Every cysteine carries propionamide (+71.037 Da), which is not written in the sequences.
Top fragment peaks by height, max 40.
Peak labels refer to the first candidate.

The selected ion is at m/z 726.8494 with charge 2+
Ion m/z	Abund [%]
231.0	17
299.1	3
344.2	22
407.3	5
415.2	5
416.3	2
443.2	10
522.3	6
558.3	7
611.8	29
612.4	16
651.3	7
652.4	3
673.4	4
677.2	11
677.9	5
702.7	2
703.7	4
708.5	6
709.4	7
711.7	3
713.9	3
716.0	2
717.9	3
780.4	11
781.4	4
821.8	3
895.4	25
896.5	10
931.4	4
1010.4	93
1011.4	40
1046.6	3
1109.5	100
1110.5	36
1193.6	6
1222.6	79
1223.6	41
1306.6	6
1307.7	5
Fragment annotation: 231.0 [b2] | 344.2 [b3] | 407.3 [y3] | 415.2 [a4] | 443.2 [b4] | 522.3 [y4] | 558.3 [b5] | 611.8 [y10^2] | 651.3 [y5] | 652.4 [y5 M+1] | 673.4 [b6] | 677.2 [y11^2] | 717.9 [parent-18^2] | 780.4 [y6] | 781.4 [y6 M+1] | 895.4 [y7] | 896.5 [y7 M+1] | 931.4 [b8] | 1010.4 [y8] | 1011.4 [y8 M+1] | 1046.6 [b9] | 1109.5 [y9] | 1110.5 [y9 M+1] | 1193.6 [b10] | 1222.6 [y10] | 1223.6 [y10 M+1] | 1306.6 [b11] | 1307.7 [b11 M+1]
Top candidate: VMIVDDEEDFLK (99%)
Modified residues: none | Chemical formula: C64H101N13O23S | Calculated monoisotopic mass: 1451.6854 Da | Precursor error: -0.8 ppm | Backbone bonds with an ion: 11 of 11 | Order not shown by the fragments: none

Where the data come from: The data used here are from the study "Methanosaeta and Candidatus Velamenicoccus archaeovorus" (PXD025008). Digestion was done with trypsin. For these measurements the instrument was LTQ Orbitrap Velos and fragmentation was done by CID. MS2 resolution: low (0.5 m/z tolerance).